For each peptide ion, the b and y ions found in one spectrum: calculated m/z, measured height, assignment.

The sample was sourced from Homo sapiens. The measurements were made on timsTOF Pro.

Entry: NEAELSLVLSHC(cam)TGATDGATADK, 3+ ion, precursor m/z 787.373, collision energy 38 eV
244.093 89 b2
315.130 78 b3
444.173 55 b4
557.257 32 b5
562.283 34 y6
644.289 42 b6
652.780 65 y13++
677.310 51 y7
677.327 55 b12++
696.296 82 y14++
727.851 100 b13++
752.838 58 y15++
778.358 20 y8
849.395 47 y9
858.915 82 y17++
902.431 54 y18++
906.416 49 y10
1014.471 19 b20++
1023.494 55 y20++
1056.557 56 b10
1059.013 77 y21++
1167.495 30 y12
1353.647 22 b12

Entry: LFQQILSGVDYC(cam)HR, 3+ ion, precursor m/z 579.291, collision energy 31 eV
312.178 38 y2
375.653 48 y5++
389.218 33 b3
425.187 82 y6++
453.698 61 y7++
472.209 45 y3
497.214 39 y8++
517.277 34 b4
553.756 53 y9++
610.298 48 y10++
630.361 39 b5
635.272 94 y4
674.327 48 y11++
738.357 50 y12++
743.445 46 b6
750.299 67 y5
849.367 30 y6
906.389 80 y7
993.421 97 y8
1106.505 100 y9
1219.589 55 y10

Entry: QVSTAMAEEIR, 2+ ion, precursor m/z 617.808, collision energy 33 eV
546.288 100 y4
617.325 31 y5
618.292 25 b6
748.366 40 y6
818.371 45 b8
819.403 30 y7
920.451 13 y8
1007.483 45 y9
1106.551 28 y10

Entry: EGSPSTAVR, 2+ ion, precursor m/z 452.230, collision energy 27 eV
274.187 25 y2
345.224 53 y3
446.272 12 y4
533.304 61 y5
630.357 100 y6
717.389 15 y7
774.410 35 y8

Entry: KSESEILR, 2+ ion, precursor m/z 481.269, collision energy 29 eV
401.287 34 y3
530.330 32 y4
561.251 40 b5
617.362 92 y5
674.336 62 b6
746.404 64 y6
833.436 100 y7